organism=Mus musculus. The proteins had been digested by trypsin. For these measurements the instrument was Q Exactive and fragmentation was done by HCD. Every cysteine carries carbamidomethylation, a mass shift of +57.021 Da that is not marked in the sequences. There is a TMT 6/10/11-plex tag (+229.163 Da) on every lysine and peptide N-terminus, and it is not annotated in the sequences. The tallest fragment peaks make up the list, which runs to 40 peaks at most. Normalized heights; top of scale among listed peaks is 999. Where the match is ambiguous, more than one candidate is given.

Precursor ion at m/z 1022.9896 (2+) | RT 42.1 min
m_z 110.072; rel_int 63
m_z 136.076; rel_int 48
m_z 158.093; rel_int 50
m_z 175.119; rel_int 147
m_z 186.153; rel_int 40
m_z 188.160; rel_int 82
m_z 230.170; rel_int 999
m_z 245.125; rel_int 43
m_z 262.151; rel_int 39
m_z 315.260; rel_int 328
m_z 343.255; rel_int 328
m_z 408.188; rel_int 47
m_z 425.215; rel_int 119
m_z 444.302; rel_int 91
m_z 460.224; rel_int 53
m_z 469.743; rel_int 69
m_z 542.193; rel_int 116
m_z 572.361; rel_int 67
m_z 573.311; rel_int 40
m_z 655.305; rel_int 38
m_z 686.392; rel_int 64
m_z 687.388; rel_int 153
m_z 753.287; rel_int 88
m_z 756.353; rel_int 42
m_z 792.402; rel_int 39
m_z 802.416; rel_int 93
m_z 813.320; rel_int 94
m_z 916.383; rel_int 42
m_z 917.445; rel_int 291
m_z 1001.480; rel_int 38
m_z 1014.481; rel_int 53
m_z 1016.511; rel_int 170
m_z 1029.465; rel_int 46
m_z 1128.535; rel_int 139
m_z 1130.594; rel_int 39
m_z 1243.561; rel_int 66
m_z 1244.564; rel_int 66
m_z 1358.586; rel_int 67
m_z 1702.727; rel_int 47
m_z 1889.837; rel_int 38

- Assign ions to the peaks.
  175.119 → y1 +R
262.151 → y2 +S
425.215 → y3 +Y
655.305 → y5 +TE
756.353 → y6 +T
916.383 → y7 +C
1029.465 → y8 +I
1128.535 → y9 +V
1243.561 → y10 +D
1358.586 → y11 +D
1702.727 → y14 +TQD
343.255 → b1 +I
444.302 → b2 +T
572.361 → b3 +Q
687.388 → b4 +D
802.416 → b5 +D
917.445 → b6 +D
1016.511 → b7 +V
158.093 → y1-NH3
245.125 → y2-NH3
408.188 → y3-NH3
315.260 → a1
1014.481 → parent-NH3²⁺
136.076 → imm. Y
230.170 → whole tag
1244.564 → y10 13C

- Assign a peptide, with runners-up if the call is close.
  ITQDDDVICTTEYSR
Confidence in the match: firm, 99%

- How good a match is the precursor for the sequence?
  The m/z should be 1022.9884 in theory, so the error is +1.2 ppm.

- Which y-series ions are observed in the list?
  y1, y2, y3, y5, y6, y7, y8, y9, y10, y11 and y14.